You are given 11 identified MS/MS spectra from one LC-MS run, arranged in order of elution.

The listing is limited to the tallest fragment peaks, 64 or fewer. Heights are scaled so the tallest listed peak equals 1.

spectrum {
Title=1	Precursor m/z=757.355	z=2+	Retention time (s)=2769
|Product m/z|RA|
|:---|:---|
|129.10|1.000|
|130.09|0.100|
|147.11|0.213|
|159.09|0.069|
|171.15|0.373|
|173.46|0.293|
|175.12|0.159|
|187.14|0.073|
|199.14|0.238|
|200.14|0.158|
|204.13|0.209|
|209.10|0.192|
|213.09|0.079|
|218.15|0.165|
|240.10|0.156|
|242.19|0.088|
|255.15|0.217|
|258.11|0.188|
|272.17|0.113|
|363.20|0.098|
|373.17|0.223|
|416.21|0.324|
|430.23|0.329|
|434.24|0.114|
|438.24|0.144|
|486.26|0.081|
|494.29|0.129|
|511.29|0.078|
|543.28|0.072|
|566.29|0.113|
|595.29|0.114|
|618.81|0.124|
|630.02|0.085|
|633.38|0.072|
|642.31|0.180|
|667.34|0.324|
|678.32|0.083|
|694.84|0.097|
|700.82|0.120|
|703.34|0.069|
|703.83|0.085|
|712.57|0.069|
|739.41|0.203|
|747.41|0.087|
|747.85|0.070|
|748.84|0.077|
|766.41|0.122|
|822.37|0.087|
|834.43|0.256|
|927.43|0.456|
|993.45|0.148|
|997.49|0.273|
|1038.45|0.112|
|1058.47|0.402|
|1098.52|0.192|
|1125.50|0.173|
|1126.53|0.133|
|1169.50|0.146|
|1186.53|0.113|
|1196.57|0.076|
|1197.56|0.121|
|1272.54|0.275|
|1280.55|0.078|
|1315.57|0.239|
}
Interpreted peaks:
| m/z | ion |
|---|---|
| 147.11 | y1 |
| 438.24 | y3 |
| 566.29 | y4 |
| 667.34 | y5 |
| 766.41 | y6 |
| 927.43 | y7 |
| 1058.47 | y8 |
| 1186.53 | y9 |
| 1315.57 | y10 |
| 199.14 | b2 |
| 129.10 | y1-H2O |
| 130.09 | y1-NH3 |
| 1169.50 | y9-NH3 |
| 171.15 | a2 |
| 748.84 | precursor-NH3 2+ |
Putative IDs: {"VVEQMC[+58.0055]VTQYQK": 0.90}

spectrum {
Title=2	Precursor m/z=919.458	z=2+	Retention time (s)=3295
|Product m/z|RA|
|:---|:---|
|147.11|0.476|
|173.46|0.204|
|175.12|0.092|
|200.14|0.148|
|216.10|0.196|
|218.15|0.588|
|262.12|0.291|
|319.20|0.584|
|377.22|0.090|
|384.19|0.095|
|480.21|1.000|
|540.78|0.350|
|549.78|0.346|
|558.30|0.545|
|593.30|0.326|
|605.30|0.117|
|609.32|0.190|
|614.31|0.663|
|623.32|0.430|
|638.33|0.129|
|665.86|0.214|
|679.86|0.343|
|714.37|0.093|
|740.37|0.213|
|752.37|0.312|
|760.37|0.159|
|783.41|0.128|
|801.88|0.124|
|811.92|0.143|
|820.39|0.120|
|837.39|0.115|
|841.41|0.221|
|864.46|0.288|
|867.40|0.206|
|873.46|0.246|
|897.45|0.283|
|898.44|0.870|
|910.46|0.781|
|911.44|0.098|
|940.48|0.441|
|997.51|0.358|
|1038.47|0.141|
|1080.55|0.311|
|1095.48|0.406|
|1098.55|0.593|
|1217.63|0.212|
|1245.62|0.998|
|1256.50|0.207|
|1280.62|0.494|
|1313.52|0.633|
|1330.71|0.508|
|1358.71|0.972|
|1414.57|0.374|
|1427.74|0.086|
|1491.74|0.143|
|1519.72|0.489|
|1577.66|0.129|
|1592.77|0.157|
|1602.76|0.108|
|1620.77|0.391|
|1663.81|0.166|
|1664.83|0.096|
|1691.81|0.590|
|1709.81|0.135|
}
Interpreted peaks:
| m/z | ion |
|---|---|
| 147.11 | y1 |
| 218.15 | y2 |
| 319.20 | y3 |
| 480.21 | y4 |
| 593.30 | y5 |
| 740.37 | y6 |
| 841.41 | y7 |
| 940.48 | y8 |
| 1280.62 | y12 |
| 811.92 | y15 2+ |
| 216.10 | b2 |
| 558.30 | b5 |
| 783.41 | b8 |
| 898.44 | b9 |
| 997.51 | b10 |
| 1098.55 | b11 |
| 549.78 | b11 2+ |
| 1245.62 | b12 |
| 623.32 | b12 2+ |
| 1358.71 | b13 |
| 679.86 | b13 2+ |
| 1519.72 | b14 |
| 760.37 | b14 2+ |
| 1620.77 | b15 |
| 1691.81 | b16 |
| 200.14 | y2-H2O |
| 384.19 | b4-H2O |
| 638.33 | b6-NH3 |
| 1080.55 | b11-H2O |
| 540.78 | b11-H2O 2+ |
| 614.31 | b12-H2O 2+ |
| 1602.76 | b15-H2O |
| 801.88 | b15-H2O 2+ |
| 1217.63 | a12 |
| 1330.71 | a13 |
| 1491.74 | a14 |
| 1592.77 | a15 |
| 1663.81 | a16 |
| 910.46 | precursor-H2O 2+ |
| 1664.83 | a16 iso1 |
Putative IDs: {"SQSVRPGADVTFIC[+58.0055]TAK": 0.90}

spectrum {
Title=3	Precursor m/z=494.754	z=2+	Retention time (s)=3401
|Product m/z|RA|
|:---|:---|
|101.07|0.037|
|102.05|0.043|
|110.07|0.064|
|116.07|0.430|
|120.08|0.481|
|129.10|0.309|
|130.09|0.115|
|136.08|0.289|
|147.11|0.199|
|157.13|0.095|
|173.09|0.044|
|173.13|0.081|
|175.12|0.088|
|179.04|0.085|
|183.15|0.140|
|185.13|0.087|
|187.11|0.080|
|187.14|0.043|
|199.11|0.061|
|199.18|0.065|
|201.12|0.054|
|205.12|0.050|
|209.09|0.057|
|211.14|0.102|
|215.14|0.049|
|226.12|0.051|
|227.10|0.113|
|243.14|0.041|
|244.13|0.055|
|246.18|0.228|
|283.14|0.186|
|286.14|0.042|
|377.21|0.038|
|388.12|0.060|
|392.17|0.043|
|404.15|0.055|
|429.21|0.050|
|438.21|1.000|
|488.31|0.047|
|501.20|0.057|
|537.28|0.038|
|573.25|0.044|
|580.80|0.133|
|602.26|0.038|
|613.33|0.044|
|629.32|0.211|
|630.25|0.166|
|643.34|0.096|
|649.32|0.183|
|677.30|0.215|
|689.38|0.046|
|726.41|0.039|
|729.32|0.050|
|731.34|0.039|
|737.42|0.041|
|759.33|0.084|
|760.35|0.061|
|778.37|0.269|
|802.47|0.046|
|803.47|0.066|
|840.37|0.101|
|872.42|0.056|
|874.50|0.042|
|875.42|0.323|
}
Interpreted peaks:
| m/z | ion |
|---|---|
| 147.11 | y1 |
| 246.18 | y2 |
| 488.31 | y4 |
| 649.32 | y5 |
| 778.37 | y6 |
| 875.42 | y7 |
| 438.21 | y7 2+ |
| 211.14 | b2 |
| 501.20 | b4 |
| 129.10 | y1-H2O |
| 130.09 | y1-NH3 |
| 760.35 | y6-H2O |
| 429.21 | y7-H2O 2+ |
| 183.15 | a2 |
| 388.12 | int PEC[+58.0055] |
| 404.15 | int EC[+58.0055]L |
| 630.25 | int PEC[+58.0055]LE |
| 102.05 | immonium E |
Putative IDs: {"LPEC[+58.0055]LEVK": 0.90}

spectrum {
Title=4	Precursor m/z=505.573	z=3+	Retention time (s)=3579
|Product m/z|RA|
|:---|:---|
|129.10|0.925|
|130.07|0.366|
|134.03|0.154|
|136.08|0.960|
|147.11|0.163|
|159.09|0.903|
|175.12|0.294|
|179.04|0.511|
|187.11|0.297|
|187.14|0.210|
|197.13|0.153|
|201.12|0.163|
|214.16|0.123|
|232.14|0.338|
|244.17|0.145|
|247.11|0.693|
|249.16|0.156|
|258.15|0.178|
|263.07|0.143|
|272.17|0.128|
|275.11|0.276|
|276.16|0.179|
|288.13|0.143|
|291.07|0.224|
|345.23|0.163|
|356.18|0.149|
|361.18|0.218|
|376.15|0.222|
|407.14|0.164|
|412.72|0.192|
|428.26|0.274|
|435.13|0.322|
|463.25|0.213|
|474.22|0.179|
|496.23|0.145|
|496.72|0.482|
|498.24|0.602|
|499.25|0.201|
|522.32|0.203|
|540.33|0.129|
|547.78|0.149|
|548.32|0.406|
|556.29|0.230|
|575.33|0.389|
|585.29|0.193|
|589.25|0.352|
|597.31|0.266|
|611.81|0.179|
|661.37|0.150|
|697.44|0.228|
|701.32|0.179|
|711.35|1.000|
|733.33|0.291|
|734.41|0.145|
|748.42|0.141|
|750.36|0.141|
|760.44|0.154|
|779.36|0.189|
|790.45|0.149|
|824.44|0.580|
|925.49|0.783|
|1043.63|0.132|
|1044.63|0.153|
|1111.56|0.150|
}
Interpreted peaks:
| m/z | ion |
|---|---|
| 175.12 | y1 |
| 232.14 | y2 |
| 361.18 | y3 |
| 498.24 | y4 |
| 597.31 | y5 |
| 711.35 | y6 |
| 356.18 | y6 2+ |
| 824.44 | y7 |
| 412.72 | y7 2+ |
| 925.49 | y8 |
| 463.25 | y8 2+ |
| 1111.56 | y9 |
| 556.29 | y9 2+ |
| 701.32 | y11 2+ |
| 275.11 | b2 |
| 547.78 | y9-NH3 2+ |
| 611.81 | y10-H2O 2+ |
| 247.11 | a2 |
| 263.07 | int C[+58.0055]E-CO |
| 288.13 | int WT |
| 291.07 | int C[+58.0055]E |
| 159.09 | immonium W |
| 499.25 | y4 iso1 |
Putative IDs: {"IC[+58.0055]EWTINVHEGR": 0.90}

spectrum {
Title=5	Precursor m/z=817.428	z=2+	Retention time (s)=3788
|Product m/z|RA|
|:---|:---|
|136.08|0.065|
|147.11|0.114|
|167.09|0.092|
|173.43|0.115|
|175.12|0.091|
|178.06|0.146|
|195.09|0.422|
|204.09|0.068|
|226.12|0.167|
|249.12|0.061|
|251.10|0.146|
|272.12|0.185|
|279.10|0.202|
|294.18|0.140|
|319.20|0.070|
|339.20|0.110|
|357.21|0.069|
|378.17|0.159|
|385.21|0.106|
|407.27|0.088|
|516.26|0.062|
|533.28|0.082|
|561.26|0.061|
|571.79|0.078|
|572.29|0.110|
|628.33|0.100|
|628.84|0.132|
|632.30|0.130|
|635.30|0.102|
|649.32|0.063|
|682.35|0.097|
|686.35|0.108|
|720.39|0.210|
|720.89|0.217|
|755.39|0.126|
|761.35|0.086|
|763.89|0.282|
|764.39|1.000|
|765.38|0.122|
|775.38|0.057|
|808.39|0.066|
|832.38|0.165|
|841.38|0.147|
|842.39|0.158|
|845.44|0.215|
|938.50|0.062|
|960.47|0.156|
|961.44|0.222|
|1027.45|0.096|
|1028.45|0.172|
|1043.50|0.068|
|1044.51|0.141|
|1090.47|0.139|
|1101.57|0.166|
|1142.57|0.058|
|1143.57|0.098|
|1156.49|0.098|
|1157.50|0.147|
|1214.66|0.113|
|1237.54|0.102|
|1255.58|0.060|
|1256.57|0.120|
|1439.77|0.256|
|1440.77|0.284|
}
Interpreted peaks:
| m/z | ion |
|---|---|
| 147.11 | y1 |
| 294.18 | y2 |
| 407.27 | y3 |
| 938.50 | y7 |
| 1101.57 | y8 |
| 1214.66 | y9 |
| 1439.77 | y11 |
| 720.39 | y11 2+ |
| 195.09 | b2 |
| 533.28 | b5 |
| 516.26 | b5-NH3 |
| 167.09 | a2 |
| 339.20 | int PQI |
| 136.08 | immonium Y |
| 720.89 | y11 2+ iso1 |
| 1440.77 | y11 iso1 |
Putative IDs: {"GHPQIYQQQFIFK": 0.99}
Modified residues: none
Elemental formula: C78H112N20O19
Matched intensity: 27%
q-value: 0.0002
Probable co-eluting peptide: DYVVEGEPYAGYDR (2+, m/z 816.86): y1 175.12, b2 279.10, b3 378.17, y7 841.38, y9 1027.45, y10 1156.49

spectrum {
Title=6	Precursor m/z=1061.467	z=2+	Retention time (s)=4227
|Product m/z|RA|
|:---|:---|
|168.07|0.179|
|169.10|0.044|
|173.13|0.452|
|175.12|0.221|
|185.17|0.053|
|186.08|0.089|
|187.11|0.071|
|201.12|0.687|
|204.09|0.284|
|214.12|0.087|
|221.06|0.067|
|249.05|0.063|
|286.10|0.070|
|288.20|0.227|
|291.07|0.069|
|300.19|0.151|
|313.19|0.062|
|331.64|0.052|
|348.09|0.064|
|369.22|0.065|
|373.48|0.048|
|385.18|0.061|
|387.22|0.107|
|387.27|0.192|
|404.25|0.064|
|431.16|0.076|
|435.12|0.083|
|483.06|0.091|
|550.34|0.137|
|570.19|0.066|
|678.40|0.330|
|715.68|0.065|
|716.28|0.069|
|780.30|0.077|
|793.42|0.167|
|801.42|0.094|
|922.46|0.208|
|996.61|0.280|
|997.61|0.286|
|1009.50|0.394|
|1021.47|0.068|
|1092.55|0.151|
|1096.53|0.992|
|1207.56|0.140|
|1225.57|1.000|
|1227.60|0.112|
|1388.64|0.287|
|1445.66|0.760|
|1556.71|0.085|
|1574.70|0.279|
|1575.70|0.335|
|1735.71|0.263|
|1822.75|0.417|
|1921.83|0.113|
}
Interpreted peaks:
| m/z | ion |
|---|---|
| 175.12 | y1 |
| 288.20 | y2 |
| 387.27 | y3 |
| 550.34 | y4 |
| 678.40 | y5 |
| 793.42 | y6 |
| 922.46 | y7 |
| 1009.50 | y8 |
| 1096.53 | y9 |
| 1225.57 | y10 |
| 1388.64 | y11 |
| 1445.66 | y12 |
| 1574.70 | y13 |
| 1822.75 | y15 |
| 1921.83 | y16 |
| 201.12 | b2 |
| 300.19 | b3 |
| 387.22 | b4 |
| 1207.56 | y10-H2O |
| 369.22 | b4-H2O |
| 173.13 | a2 |
| 169.10 | int VS-H2O |
| 187.11 | int VS |
| 221.06 | int SC[+58.0055]-CO |
| 249.05 | int SC[+58.0055] |
| 291.07 | int C[+58.0055]E |
| 348.09 | int C[+58.0055]EG |
| 435.12 | int SC[+58.0055]EG |
| 1575.70 | y13 iso1 |
Putative IDs: {"TVVSC[+58.0055]EGYESSEDQYVLR": 0.90}

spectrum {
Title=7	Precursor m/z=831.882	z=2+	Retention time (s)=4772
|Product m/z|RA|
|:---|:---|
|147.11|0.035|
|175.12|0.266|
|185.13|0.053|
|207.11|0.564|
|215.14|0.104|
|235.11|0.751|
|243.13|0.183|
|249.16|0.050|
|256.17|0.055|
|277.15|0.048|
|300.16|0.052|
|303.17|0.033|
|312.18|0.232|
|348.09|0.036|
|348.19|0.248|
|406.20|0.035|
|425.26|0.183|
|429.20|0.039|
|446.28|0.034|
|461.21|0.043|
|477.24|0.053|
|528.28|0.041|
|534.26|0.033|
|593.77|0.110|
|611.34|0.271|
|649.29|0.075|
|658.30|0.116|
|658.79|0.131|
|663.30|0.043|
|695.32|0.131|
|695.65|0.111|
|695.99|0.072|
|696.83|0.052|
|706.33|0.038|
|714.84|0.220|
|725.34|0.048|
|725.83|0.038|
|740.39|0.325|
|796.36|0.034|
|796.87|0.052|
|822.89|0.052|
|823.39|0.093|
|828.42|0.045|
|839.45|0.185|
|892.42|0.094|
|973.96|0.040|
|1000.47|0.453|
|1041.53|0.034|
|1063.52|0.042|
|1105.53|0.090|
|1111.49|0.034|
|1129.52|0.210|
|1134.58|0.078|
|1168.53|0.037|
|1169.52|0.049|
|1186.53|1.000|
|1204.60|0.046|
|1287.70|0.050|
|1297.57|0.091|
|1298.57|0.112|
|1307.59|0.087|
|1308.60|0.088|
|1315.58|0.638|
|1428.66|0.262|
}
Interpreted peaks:
| m/z | ion |
|---|---|
| 175.12 | y1 |
| 312.18 | y2 |
| 425.26 | y3 |
| 611.34 | y4 |
| 740.39 | y5 |
| 839.45 | y6 |
| 1000.47 | y7 |
| 1129.52 | y8 |
| 1186.53 | y9 |
| 593.77 | y9 2+ |
| 1315.58 | y10 |
| 658.30 | y10 2+ |
| 1428.66 | y11 |
| 714.84 | y11 2+ |
| 796.36 | y12 2+ |
| 235.11 | b2 |
| 348.19 | b3 |
| 477.24 | b4 |
| 534.26 | b5 |
| 663.30 | b6 |
| 1111.49 | y8-H2O |
| 1168.53 | y9-H2O |
| 1297.57 | y10-H2O |
| 649.29 | y10-H2O 2+ |
| 706.33 | y11-NH3 2+ |
| 207.11 | a2 |
| 822.89 | precursor-H2O 2+ |
| 215.14 | int LE-CO |
| 243.13 | int LE |
| 249.16 | int YL-CO |
| 277.15 | int YL |
| 300.16 | int LEG |
| 348.09 | int GEC[+58.0055] |
| 406.20 | int YLE |
| 429.20 | int LEGE |
| 528.28 | int VEWL |
| 658.79 | y10 2+ iso1 |
| 796.87 | y12 2+ iso1 |
| 823.39 | precursor-H2O 2+ iso1 |
| 1169.52 | y9-H2O iso1 |
| 1298.57 | y10-H2O iso1 |
Putative IDs: {"AYLEGEC[+58.0055]VEWLHR": 0.90}

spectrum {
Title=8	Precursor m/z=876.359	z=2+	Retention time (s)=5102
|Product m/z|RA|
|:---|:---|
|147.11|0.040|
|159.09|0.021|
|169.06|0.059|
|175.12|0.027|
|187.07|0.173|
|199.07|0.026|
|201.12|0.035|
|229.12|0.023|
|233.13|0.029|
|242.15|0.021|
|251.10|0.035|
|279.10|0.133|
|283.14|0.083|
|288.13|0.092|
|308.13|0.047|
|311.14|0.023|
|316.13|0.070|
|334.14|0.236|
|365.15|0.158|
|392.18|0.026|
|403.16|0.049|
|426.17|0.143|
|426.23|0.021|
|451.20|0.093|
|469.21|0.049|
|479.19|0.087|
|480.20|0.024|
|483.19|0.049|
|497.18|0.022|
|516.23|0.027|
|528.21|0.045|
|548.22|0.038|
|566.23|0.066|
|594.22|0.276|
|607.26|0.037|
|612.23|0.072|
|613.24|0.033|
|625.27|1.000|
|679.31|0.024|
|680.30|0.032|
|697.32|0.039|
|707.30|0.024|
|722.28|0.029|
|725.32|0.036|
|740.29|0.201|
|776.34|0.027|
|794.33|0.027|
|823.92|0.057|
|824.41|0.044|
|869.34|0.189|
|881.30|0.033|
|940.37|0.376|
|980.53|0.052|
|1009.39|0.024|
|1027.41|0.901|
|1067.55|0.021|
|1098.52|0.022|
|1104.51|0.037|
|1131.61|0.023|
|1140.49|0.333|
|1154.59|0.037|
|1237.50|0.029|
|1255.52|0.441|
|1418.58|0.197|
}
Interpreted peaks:
| m/z | ion |
|---|---|
| 147.11 | y1 |
| 308.13 | y2 |
| 365.15 | y3 |
| 528.21 | y4 |
| 625.27 | y5 |
| 740.29 | y6 |
| 869.34 | y7 |
| 940.37 | y8 |
| 1027.41 | y9 |
| 1140.49 | y10 |
| 1255.52 | y11 |
| 1418.58 | y12 |
| 187.07 | b2 |
| 334.14 | b3 |
| 612.23 | b5 |
| 725.32 | b6 |
| 722.28 | y6-H2O |
| 426.17 | y7-H2O 2+ |
| 1009.39 | y9-H2O |
| 1237.50 | y11-H2O |
| 169.06 | b2-H2O |
| 316.13 | b3-H2O |
| 479.19 | b4-H2O |
| 594.22 | b5-H2O |
| 707.30 | b6-H2O |
| 794.33 | b7-H2O |
| 697.32 | a6 |
| 201.12 | int LS |
| 229.12 | int DL |
| 251.10 | int YD-CO |
| 279.10 | int YD |
| 283.14 | int FY-CO |
| 311.14 | int FY |
| 392.18 | int YDL |
| 483.19 | int GFYD |
| 480.20 | b4-H2O iso1 |
| 613.24 | b5 iso1 |
Putative IDs: {"EGFYDLSAEDPYGC[+58.0055]K": 0.90}

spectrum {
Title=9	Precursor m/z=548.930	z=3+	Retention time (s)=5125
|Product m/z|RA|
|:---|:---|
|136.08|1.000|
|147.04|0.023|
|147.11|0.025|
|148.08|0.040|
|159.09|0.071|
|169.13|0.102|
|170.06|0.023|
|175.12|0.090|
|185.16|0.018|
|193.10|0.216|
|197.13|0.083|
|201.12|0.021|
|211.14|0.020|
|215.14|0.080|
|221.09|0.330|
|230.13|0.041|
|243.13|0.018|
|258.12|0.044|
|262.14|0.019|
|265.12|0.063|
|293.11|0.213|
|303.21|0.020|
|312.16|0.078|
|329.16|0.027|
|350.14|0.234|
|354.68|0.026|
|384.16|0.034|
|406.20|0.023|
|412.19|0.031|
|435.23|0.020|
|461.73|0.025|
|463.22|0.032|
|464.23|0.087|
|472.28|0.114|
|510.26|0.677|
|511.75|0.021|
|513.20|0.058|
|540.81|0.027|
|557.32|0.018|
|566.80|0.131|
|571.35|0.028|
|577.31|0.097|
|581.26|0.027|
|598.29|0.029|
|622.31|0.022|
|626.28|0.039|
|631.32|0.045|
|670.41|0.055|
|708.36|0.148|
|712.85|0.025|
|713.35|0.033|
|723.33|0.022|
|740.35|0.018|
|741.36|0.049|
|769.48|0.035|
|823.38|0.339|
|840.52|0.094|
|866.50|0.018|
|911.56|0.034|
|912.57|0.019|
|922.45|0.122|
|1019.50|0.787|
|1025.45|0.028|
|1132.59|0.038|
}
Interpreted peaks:
| m/z | ion |
|---|---|
| 175.12 | y1 |
| 303.21 | y2 |
| 464.23 | y3 |
| 577.31 | y4 |
| 708.36 | y5 |
| 354.68 | y5 2+ |
| 823.38 | y6 |
| 412.19 | y6 2+ |
| 922.45 | y7 |
| 461.73 | y7 2+ |
| 1019.50 | y8 |
| 510.26 | y8 2+ |
| 1132.59 | y9 |
| 566.80 | y9 2+ |
| 631.32 | y10 2+ |
| 712.85 | y11 2+ |
| 741.36 | y12 2+ |
| 221.09 | b2 |
| 384.16 | b3 |
| 513.20 | b4 |
| 626.28 | b5 |
| 622.31 | y10-H2O 2+ |
| 193.10 | a2 |
| 598.29 | a5 |
| 169.13 | int PV-CO |
| 197.13 | int PV |
| 211.14 | int IP |
| 215.14 | int EI-CO |
| 243.13 | int EI |
| 265.12 | int YE-CO |
| 293.11 | int YE |
| 312.16 | int PVD |
| 350.14 | int GYE |
| 406.20 | int YEI |
| 463.22 | int GYEI |
| 136.08 | immonium Y |
| 713.35 | y11 2+ iso1 |
Putative IDs: {"YGYEIPVDMLC[+58.0055]KR": 0.90}

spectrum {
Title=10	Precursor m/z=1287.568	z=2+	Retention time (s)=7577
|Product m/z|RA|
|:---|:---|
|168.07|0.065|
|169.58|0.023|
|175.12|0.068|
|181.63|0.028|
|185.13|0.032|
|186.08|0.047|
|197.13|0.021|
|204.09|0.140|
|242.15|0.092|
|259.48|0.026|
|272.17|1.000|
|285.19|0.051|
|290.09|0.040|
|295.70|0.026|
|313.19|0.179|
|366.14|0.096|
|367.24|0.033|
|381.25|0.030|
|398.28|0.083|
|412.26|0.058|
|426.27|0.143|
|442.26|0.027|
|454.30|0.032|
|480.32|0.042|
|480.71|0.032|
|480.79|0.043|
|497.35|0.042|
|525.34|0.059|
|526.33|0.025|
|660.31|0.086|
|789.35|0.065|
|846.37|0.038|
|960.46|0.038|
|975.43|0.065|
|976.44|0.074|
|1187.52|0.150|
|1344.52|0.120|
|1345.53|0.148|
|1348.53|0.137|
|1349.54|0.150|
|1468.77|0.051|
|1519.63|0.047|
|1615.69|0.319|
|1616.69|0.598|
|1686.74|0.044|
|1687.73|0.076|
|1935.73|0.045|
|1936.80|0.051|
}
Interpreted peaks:
| m/z | ion |
|---|---|
| 175.12 | y1 |
| 272.17 | y2 |
| 660.31 | y5 |
| 789.35 | y6 |
| 975.43 | y7 |
| 1187.52 | y9 |
| 1348.53 | y10 |
| 1615.69 | y13 |
| 1686.74 | y14 |
| 185.13 | b2 |
| 242.15 | b3 |
| 313.19 | b4 |
| 426.27 | b5 |
| 525.34 | b6 |
| 285.19 | a4 |
| 398.28 | a5 |
| 497.35 | a6 |
| 976.44 | y7 iso1 |
| 1349.54 | y10 iso1 |
| 1616.69 | y13 iso1 |
| 1687.73 | y14 iso1 |
Putative IDs: {"ALGALVDSC[+58.0055]APGLC[+58.0055]PDWESWDPR": 0.90}

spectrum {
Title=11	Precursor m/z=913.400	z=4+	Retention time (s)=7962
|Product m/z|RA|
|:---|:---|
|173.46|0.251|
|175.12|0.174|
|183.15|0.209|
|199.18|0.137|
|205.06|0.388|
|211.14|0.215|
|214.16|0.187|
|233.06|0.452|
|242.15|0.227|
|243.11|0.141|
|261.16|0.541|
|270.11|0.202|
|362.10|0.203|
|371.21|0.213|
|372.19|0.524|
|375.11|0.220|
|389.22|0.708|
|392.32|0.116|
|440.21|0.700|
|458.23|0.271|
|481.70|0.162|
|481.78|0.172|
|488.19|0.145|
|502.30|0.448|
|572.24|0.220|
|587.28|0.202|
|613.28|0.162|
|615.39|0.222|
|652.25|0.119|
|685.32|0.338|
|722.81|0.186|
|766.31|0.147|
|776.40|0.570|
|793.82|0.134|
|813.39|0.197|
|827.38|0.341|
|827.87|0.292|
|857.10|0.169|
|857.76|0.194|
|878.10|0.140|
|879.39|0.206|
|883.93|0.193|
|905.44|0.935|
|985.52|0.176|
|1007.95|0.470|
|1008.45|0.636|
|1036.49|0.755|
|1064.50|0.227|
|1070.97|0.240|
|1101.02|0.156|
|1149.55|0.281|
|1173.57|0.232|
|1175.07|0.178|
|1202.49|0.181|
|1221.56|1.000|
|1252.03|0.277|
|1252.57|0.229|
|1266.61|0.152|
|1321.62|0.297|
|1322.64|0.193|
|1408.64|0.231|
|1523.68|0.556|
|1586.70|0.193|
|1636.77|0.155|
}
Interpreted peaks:
| m/z | ion |
|---|---|
| 261.16 | y2 |
| 389.22 | y3 |
| 502.30 | y4 |
| 615.39 | y5 |
| 776.40 | y6 |
| 905.44 | y7 |
| 1036.49 | y8 |
| 1149.55 | y9 |
| 1321.62 | y11 |
| 1408.64 | y12 |
| 1523.68 | y13 |
| 1636.77 | y14 |
| 233.06 | b2 |
| 362.10 | b3 |
| 572.24 | b5 |
| 685.32 | b6 |
| 813.39 | b7 |
| 1586.70 | b13 |
| 371.21 | y3-H2O |
| 372.19 | y3-NH3 |
| 205.06 | a2 |
| 183.15 | int PI-CO |
| 211.14 | int PI |
| 214.16 | int IQ-CO |
| 242.15 | int IQ |
| 243.11 | int QN |
| 375.11 | int DSGD |
| 1322.64 | y11 iso1 |
Putative IDs: {"AC[+58.0055]EPIIQNFC[+58.0055]HDVADNQIDSGDLMEC[+58.0055]LIQNK": 0.90}

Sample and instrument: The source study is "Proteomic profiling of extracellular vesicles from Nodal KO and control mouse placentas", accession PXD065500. Biological source: Mus musculus. Sample conditions: material: placental extracellular vesicles; time: embryonic day 10.5; extract: size exclusion chromatography EVs, gel band. Proteins were digested with trypsin. Data acquired on Orbitrap Fusion.